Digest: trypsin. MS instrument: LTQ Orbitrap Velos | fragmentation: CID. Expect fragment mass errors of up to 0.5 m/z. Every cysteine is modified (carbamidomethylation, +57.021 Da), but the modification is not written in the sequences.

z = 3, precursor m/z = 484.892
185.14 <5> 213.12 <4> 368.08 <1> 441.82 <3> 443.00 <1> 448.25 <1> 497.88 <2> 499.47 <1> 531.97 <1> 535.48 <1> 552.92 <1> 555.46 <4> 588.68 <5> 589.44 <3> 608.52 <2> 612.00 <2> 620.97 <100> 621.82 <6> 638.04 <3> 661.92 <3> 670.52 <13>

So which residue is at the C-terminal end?
C, cysteine.

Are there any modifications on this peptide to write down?
No, none.

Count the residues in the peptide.
Its length is 12 residues.

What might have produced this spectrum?
LVMDVAHIHEEC
Certainty: 99%
Also possible: nothing close

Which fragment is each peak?
a2 = 185.14, b2 = 213.12, y9++ = 555.46, y10-H2O++ = 612.00, y10++ = 620.97, b11++ = 638.04, y11++ = 670.52

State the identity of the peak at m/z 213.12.
m/z 213.12 is b2: the first 2 residues (LV), charge 1+.

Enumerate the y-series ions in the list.
y9, y10 and y11.